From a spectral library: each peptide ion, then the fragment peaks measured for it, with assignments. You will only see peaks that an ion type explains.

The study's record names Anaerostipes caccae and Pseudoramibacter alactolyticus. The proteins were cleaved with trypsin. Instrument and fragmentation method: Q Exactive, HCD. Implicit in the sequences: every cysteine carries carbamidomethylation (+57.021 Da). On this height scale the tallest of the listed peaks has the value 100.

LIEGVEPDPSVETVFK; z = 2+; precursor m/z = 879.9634
	mass=129.1019, int=6, id=y1-H2O
	mass=147.1127, int=3, id=y1
	mass=157.0966, int=4, id=internal GV
	mass=187.0720, int=10, id=internal EG
	mass=199.1806, int=50, id=a2
	mass=213.0869, int=6, id=internal PD
	mass=215.1389, int=4, id=internal IE-CO
	mass=227.1755, int=32, id=b2
	mass=229.1178, int=8, id=internal VE
	mass=231.0977, int=5, id=internal ET
	mass=243.1341, int=9, id=internal IE
	mass=268.1293, int=7, id=internal EGV-H2O
	mass=286.1401, int=20, id=internal EGV
	mass=294.1805, int=9, id=y2
	mass=300.1544, int=9, id=internal IEG
	mass=338.2076, int=3, id=b3-H2O
	mass=356.2187, int=8, id=b3
	mass=397.1719, int=9, id=internal PDPS
	mass=399.2242, int=15, id=internal IEGV
	mass=415.1843, int=9, id=internal EGVE
	mass=453.7517, int=5, id=y8^2+
	mass=484.3140, int=13, id=a5
	mass=494.2986, int=11, id=y4
	mass=496.2420, int=7, id=internal PDPSV
	mass=512.3077, int=8, id=b5
	mass=514.2498, int=4, id=internal PSVET
	mass=559.7928, int=6, id=y10^2+
	mass=623.3387, int=14, id=y5
	mass=625.2846, int=9, id=internal PDPSVE
	mass=641.3572, int=5, id=b6
	mass=722.4062, int=4, id=y6
	mass=906.4937, int=81, id=y8
	mass=1021.5294, int=7, id=y9
	mass=1100.5583, int=4, id=y10-H2O
	mass=1118.5732, int=100, id=y10
	mass=1229.6031, int=19, id=y11-H2O
	mass=1247.6136, int=31, id=y11
	mass=1346.6853, int=4, id=y12
	mass=1403.7079, int=20, id=y13
	mass=1514.7244, int=3, id=y14-H2O
	mass=1532.7435, int=12, id=y14
Posterior probability: 99%

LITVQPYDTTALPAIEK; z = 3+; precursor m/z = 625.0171
	mass=129.1021, int=35, id=y1-H2O
	mass=130.0858, int=7, id=y1-NH3
	mass=136.0757, int=32, id=imm. Y
	mass=141.1015, int=9, id=internal PA-CO
	mass=147.1119, int=12, id=y1
	mass=157.1335, int=10, id=internal AL-CO
	mass=169.0964, int=19, id=internal PA
	mass=173.1279, int=19, id=internal TV-CO
	mass=185.1283, int=11, id=internal AL
	mass=199.1802, int=66, id=a2
	mass=201.1227, int=21, id=internal TV
	mass=226.1185, int=9, id=internal QP
	mass=227.1752, int=35, id=b2
	mass=228.1344, int=8, id=internal VQ
	mass=233.1288, int=16, id=internal PY-CO
	mass=258.1436, int=11, id=y2-H2O
	mass=261.1229, int=12, id=internal PY
	mass=276.1562, int=9, id=y2
	mass=279.1689, int=6, id=y5^2+
	mass=282.1811, int=12, id=internal ALP
	mass=310.2114, int=28, id=b3-H2O
	mass=328.2238, int=21, id=b3
	mass=329.1814, int=19, id=internal TVQ
	mass=376.1489, int=21, id=internal PYD
	mass=389.2384, int=10, id=y3
	mass=409.2809, int=13, id=b4-H2O
	mass=411.2254, int=18, id=internal PAIE
	mass=427.2948, int=9, id=b4
	mass=442.2705, int=7, id=y4-H2O
	mass=555.3525, int=9, id=b5
	mass=557.3290, int=100, id=y5
	mass=670.4147, int=35, id=y6
	mass=714.8738, int=7, id=y13-H2O^2+
	mass=741.4517, int=44, id=y7
	mass=842.4960, int=18, id=y8
	mass=943.5484, int=13, id=y9
	mass=1058.5729, int=18, id=y10
	mass=1318.7007, int=13, id=y12
Posterior probability: 99%